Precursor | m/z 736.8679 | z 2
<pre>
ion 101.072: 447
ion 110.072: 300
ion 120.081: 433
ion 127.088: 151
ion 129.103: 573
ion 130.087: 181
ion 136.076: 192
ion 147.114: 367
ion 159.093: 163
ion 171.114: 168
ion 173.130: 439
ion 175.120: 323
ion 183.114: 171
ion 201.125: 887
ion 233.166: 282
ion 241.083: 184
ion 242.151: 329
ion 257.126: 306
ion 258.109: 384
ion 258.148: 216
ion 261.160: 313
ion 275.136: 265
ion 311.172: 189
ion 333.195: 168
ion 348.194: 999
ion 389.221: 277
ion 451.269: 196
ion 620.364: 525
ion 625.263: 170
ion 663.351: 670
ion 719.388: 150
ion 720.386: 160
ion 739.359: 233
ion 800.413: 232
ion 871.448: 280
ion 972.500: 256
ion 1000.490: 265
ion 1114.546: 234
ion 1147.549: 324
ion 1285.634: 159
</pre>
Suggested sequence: TGSISIINSSGEASK and a sodium ion in place of a proton (+21.982 Da), position not fixed by the fragments
Estimated confidence: doubtful, 30%
Close rivals: none
Annotation:
* 129.103 = y1-18
* 130.087 = y1-17
* 147.114 = y1
* 1000.490 = b11-17
* 1114.546 = y11

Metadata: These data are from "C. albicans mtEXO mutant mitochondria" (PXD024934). This sample is of Candida albicans origin. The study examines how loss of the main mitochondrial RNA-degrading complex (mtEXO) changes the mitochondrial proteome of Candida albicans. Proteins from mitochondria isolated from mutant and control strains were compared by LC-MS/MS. Protein cleavage by trypsin. Run on LTQ Orbitrap Elite, fragmented with HCD.